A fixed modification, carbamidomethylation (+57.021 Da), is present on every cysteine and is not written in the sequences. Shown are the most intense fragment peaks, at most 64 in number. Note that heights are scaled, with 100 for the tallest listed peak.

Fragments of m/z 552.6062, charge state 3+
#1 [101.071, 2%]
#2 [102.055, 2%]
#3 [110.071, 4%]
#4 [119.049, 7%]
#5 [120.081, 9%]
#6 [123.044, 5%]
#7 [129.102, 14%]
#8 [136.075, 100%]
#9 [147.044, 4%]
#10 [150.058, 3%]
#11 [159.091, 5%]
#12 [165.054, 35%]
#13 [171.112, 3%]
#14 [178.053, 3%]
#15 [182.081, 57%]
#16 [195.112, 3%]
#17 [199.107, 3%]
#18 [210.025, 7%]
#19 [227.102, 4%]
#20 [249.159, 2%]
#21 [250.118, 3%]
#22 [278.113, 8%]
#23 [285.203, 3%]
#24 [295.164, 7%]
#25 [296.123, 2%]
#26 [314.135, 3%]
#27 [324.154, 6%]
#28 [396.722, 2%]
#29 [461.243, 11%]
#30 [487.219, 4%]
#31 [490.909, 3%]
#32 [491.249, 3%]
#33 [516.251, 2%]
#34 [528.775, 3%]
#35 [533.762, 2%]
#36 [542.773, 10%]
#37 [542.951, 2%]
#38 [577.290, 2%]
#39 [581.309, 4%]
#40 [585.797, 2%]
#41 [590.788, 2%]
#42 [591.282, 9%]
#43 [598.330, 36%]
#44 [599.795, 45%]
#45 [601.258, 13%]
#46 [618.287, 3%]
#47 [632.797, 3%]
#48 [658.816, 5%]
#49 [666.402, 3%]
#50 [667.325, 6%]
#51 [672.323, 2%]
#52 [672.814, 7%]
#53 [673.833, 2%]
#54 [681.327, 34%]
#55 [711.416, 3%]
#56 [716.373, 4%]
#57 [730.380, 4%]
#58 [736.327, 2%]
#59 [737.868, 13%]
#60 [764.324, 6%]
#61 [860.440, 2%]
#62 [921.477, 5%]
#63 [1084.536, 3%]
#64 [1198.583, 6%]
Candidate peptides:
  KRPTDPPEYNYLY [confident, 99%]
PTMs: none
Chemical formula: C77H110N18O23
Precursor mass error: -1.4 ppm
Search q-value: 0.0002
Taxon: Homo sapiens
Order not shown by the fragments: K1-R2, P3-D5
Ion assignments: 182.081 [y1], 295.164 [y2], 285.203 [b2], 598.330 [b5], 396.722 [b7 2+], 921.477 [b8], 461.243 [b8 2+], 1084.536 [b9], 542.773 [b9 2+], 1198.583 [b10], 599.795 [b10 2+], 681.327 [b11 2+], 737.868 [b12 2+], 581.309 [b5-NH3], 590.788 [b10-H2O 2+], 591.282 [b10-NH3 2+], 672.323 [b11-H2O 2+], 672.814 [b11-NH3 2+], 171.112 [internal PT-CO], 195.112 [internal PP], 199.107 [internal PT], 227.102 [internal PE], 250.118 [internal YN-CO], 278.113 [internal YN], 296.123 [internal PTD-H2O], 314.135 [internal PTD], 324.154 [internal PPE], 487.219 [internal PPEY], 601.258 [internal PPEYN], 764.324 [internal PPEYNY], 102.055 [immonium E], 136.075 [immonium Y]

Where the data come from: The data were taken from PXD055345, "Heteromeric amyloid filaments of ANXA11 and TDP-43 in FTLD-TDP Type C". Organism(s): Homo sapiens. Sample details: material: prefrontal cortex, sarkosyl-insoluble filament extract; clinical group: FTLD-TDP type C; extract: sarkosyl-insoluble, chymotrypsin digest; fraction: 4. The protease here was chymotrypsin. Recorded with HCD fragmentation (instrument: Q Exactive Plus).